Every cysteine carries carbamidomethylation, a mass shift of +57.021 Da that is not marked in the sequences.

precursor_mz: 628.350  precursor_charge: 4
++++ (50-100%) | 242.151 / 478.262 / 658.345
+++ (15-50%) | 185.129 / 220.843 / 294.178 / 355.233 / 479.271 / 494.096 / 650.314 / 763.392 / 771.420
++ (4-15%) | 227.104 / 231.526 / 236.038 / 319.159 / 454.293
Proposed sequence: LQLAGHKPYALVGGATGLIGDPSFK
Conf.: 90%
Calculated mass: 2509.3693 Da | Share of listed intensity explained: 58% | Bond coverage: 6 of 24 | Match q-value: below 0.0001 | From protein: Tyrosine--tRNA ligase (tyrS, Q04I74) | Position in protein: 58-82 | Organism: Streptococcus pneumoniae
Peak identities:
185.129	LA internal
242.151	b2
294.178	y2
355.233	b3
478.262	y4
650.314	y6
763.392	y7

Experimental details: The study covers Streptococcus pneumoniae TIGR4 and Streptococcus pneumoniae D39. Enzymatic digestion was performed using trypsin. The mass spectrometer was Q Exactive HF.